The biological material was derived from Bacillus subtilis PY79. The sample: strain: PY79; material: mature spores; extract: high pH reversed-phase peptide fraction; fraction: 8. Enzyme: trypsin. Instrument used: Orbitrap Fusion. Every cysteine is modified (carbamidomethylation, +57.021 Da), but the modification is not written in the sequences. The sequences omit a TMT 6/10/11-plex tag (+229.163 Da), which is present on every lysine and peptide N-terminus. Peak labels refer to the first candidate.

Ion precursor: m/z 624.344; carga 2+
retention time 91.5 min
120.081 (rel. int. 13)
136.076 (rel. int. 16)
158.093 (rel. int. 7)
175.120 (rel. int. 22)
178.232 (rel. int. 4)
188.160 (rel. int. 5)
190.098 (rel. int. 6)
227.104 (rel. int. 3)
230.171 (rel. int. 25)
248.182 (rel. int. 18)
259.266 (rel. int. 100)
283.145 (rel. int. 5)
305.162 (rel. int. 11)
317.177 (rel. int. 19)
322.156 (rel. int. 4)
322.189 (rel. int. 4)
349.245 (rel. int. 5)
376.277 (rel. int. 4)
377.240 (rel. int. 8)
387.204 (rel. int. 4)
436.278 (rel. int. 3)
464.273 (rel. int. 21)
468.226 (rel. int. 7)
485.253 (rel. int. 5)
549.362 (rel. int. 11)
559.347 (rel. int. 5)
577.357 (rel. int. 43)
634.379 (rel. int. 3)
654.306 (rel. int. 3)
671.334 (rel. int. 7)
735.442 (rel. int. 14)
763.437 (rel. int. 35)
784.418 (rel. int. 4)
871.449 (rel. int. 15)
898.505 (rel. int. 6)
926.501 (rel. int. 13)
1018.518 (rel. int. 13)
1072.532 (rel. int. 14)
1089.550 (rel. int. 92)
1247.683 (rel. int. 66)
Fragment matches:
y1 +R	175.120
y2 +F	322.189
y3 +Y	485.253
y4 +W	671.334
y5 +L	784.418
y6 +S	871.449
b1 +F	377.240
b2 +S	464.273
b3 +L	577.357
b4 +W	763.437
b5 +Y	926.501
y1-NH3	158.093
y2-NH3	305.162
y3-NH3	468.226
y4-NH3	654.306
b3-H2O	559.347
a1	349.245
a2	436.278
a3	549.362
a4	735.442
a5	898.505
precursor	1247.683
int(SLW)	387.204
Imm-F	120.081
Imm-Y	136.076
tag ion	230.171
Rank 1: FSLWYFR (confidence 0.99)
Mods: only the fixed ones; Calculated mass: 1246.6702 Da; Intensity explained: 56%; Bonds covered: 6 of 6; Residues the ladder does not order: none